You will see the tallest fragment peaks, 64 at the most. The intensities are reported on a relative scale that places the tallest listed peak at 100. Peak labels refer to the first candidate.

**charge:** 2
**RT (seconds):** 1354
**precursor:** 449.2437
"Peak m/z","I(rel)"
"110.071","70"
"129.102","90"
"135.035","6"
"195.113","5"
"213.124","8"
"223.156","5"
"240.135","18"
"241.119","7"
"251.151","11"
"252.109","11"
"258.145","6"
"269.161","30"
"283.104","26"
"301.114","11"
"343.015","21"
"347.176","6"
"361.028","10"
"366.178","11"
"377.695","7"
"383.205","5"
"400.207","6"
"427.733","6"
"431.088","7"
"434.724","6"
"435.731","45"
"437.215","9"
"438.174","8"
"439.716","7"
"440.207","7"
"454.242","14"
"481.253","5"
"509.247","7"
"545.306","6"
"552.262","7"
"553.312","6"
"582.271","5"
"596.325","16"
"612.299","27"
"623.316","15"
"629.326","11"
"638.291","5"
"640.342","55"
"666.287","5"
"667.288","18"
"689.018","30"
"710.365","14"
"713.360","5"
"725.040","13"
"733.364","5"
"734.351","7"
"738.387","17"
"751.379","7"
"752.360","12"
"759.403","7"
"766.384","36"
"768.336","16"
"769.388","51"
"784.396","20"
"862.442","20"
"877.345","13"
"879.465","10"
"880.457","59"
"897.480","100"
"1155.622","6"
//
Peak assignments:
ion	m/z
y2 +HL	269.161
y3 +N	383.205
y4 +A	454.242
y5 +V	553.312
y6 +S	640.342
y7 +E	769.388
b2 +KE	258.145
b6	629.326
b7 +H	766.384
y2-H2O	251.151
y3-NH3	366.178
y4-NH3	437.215
y6-NH3	623.316
y7-H2O	751.379
y7-NH3	752.360
b2-H2O	240.135
b2-NH3	241.119
b6-NH3	612.299
a7	738.387
precursor	897.480
imm H	110.071
Possible identities:
  KESVANHL [high, 99%]
Modifications: none
Formula: C38H64N12O13
Intensity explained: 46%
Backbone bonds with an ion: 7 of 7
From protein: GATA zinc finger domain-containing protein 1 (GATAD1, Q8WUU5)
Residues: 262-269

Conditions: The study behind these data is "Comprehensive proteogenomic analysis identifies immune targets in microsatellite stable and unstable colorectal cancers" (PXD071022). The sample was taken from Homo sapiens. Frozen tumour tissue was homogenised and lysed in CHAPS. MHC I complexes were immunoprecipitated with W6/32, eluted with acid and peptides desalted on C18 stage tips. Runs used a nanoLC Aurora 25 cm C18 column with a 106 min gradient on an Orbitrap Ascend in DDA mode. Experimental condition: material: primary tumor tissue (large intestine); clinical group: colorectal adenocarcinoma; extract: HLA class I peptides (W6/32 immunoprecipitation). Note that the peptides were measured with no protease digestion. Acquired on Orbitrap Ascend.